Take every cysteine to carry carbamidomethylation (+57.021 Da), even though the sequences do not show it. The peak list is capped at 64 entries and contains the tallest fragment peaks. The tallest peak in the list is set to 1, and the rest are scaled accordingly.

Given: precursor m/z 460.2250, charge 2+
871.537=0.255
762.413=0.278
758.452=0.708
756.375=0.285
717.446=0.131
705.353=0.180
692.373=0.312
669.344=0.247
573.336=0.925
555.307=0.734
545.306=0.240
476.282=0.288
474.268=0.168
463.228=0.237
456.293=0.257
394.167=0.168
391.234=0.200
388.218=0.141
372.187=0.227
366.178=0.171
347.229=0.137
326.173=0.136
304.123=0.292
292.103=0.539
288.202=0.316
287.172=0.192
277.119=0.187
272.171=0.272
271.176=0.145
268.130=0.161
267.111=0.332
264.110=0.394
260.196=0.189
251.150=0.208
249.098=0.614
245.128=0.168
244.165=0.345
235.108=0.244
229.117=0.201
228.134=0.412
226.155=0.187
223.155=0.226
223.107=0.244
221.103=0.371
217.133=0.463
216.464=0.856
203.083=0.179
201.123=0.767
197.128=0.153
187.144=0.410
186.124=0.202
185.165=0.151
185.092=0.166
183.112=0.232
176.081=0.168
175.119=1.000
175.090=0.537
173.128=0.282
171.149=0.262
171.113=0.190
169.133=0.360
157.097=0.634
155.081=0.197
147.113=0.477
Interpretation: YSNPWPR
How sure: 0.90
Calculated mass: 918.4348 Da
Precursor neutral mass: 918.435 Da
Order not fixed by the main ion series: P4-W5
Interpreted peaks: 175.12 is y1+ | 223.11 is a2+ | 272.17 is y2+ | 555.31 is y4+ | 669.34 is y5+ | 756.38 is y6+
Likely interfering peptide: GVAM(+15.99)NPVEHPFGGGNHQHIGKPSTIR (6+), giving 157.10 is b2+ | 228.13 is b3+ | 288.20 is y2+ | 476.28 is y4+ | 573.34 is y5+ | 758.45 is y7+ | 871.54 is y8+

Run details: Source organism: Bos taurus. Sample conditions: material: anterior pituitary; time: 21 weeks of age. Protease for the digest: trypsin. Mass spectrometer Q Exactive HF, fragmentation HCD.